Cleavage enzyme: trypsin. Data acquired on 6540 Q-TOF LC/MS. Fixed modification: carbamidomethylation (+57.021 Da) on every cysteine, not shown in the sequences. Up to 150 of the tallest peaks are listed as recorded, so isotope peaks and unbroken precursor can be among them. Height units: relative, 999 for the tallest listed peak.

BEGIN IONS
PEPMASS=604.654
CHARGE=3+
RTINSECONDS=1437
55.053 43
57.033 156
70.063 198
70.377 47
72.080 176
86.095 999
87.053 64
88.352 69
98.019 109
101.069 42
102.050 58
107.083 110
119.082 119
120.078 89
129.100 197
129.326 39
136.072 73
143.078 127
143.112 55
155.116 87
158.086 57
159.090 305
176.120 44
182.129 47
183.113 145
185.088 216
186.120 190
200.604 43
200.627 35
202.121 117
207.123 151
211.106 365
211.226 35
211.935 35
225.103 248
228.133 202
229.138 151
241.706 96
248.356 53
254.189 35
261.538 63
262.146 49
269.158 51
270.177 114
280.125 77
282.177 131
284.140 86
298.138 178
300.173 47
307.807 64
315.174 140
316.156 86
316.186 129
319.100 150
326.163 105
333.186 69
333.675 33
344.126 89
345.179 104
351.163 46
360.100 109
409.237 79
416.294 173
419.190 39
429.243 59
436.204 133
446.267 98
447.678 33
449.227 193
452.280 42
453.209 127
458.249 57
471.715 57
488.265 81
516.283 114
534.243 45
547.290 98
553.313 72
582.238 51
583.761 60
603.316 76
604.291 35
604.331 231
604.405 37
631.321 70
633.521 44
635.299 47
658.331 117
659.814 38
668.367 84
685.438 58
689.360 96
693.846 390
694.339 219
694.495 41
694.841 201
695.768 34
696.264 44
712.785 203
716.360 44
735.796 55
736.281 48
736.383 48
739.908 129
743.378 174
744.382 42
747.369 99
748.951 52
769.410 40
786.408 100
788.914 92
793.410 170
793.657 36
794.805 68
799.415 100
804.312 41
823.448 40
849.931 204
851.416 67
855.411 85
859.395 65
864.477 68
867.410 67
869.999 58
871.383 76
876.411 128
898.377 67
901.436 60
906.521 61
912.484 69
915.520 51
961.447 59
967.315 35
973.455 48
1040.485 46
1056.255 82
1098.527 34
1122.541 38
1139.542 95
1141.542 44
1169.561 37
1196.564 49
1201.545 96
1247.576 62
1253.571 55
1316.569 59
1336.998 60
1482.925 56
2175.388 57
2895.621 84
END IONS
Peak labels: 86.095 immonium L/I, 693.846 y11²⁺, 211.106 b2-NH3, 159.090 immonium W, 849.931 y14²⁺, 228.133 b2, 70.063 immonium P, 72.080 immonium V, 743.378 y12²⁺, 315.174 y3-H2O, 876.411 y7, 658.331 y10²⁺, 270.177 int VVA, 747.369 y6, 446.267 y4, 1201.545 y9-NH3, 316.156 y3-NH3, 409.237 b4-NH3, 333.186 y3, 859.395 y7-NH3, 429.243 y4-NH3
Match: LNVVAPWREWDITGR [secure, 99%]
Mods: none
Calculated mass: 1810.9479 Da
Intensity explained: 28%
Bonds covered: 9 of 14
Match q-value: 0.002